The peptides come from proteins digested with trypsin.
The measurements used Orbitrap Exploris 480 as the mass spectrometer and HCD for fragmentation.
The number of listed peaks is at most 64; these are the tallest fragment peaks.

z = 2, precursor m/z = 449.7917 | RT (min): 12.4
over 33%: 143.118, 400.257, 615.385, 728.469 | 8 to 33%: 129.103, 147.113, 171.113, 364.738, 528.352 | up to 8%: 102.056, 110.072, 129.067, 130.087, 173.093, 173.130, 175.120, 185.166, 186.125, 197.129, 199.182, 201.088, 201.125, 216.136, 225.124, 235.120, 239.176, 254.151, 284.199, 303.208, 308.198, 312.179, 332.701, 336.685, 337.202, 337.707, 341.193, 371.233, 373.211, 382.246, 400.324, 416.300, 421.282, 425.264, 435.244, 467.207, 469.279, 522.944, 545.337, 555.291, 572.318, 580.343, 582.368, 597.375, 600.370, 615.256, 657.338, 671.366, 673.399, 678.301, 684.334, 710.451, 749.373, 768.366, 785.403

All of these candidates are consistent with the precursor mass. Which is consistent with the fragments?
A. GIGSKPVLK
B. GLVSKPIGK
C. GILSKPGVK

Selected: C, GILSKPGVK.

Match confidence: secure, 99%
Ion assignments:
y1-H2O 129.103
y1-NH3 130.087
a2 143.118
y1 147.113
b2 171.113
int(LS-CO) 173.130
int(LS) 201.125
int(SK) 216.136
int(PGV) 254.151
b3 284.199
y3 303.208
y6^2 308.198
y7^2 364.738
b4 371.233
y4-H2O 382.246
y4 400.257
y8^2 421.282
y5 528.352
y6-H2O 597.375
y6 615.385
y7 728.469